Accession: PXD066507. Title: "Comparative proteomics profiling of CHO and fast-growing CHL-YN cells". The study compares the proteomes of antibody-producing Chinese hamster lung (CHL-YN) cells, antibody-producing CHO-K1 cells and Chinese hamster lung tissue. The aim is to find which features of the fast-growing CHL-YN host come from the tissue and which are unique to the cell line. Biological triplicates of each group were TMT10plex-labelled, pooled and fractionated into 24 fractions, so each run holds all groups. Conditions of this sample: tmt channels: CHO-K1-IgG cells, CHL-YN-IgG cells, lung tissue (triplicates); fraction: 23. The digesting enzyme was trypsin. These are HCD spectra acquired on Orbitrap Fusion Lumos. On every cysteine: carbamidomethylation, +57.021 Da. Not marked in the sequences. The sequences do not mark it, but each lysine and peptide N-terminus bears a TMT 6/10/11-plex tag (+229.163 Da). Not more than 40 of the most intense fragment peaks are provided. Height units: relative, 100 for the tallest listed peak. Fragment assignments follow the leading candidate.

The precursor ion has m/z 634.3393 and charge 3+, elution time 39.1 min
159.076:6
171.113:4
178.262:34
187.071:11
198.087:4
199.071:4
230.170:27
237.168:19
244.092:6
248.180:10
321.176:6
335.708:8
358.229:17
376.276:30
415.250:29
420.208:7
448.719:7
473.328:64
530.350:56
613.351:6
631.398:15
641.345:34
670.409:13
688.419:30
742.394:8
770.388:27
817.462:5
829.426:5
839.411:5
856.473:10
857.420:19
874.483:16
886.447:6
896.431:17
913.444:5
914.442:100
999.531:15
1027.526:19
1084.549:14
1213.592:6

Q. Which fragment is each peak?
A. y1 +K at 376.28 | y2 +P at 473.33 | y2^2 at 237.17 | y3 +G at 530.35 | y4 +T at 631.40 | y5 +G at 688.42 | y6 +E at 817.46 | y7 +G at 874.48 | b1 +Q at 358.23 | b2 +G at 415.25 | b4 +PE at 641.35 | b5 +E at 770.39 | b6 +S at 857.42 | b7 +G at 914.44 | b8 +L at 1027.53 | b9 +G at 1084.55 | b10 +E at 1213.59 | y5-18 at 670.41 | y5-18^2 at 335.71 | y7-18 at 856.47 | b6-18 at 839.41 | b7-18 at 896.43 | a4 at 613.35 | a5 at 742.39 | a6 at 829.43 | a7 at 886.45 | a8 at 999.53 | int GT at 159.08 | int GL at 171.11 | int GE at 187.07 | int GEG at 244.09 | intact tag at 230.17

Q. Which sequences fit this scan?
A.
* QGPEESGLGEGTGPK	secure

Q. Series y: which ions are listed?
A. y1, y2, y3, y4, y5, y6 and y7.

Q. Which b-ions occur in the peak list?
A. b1, b2, b4, b5, b6, b7, b8, b9 and b10.

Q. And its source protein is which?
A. Unconventional myosin-XVIIIa (Myo18a, A0A9J7H4R5), residues 779 to 793; it is shared, with other genes numbering 1.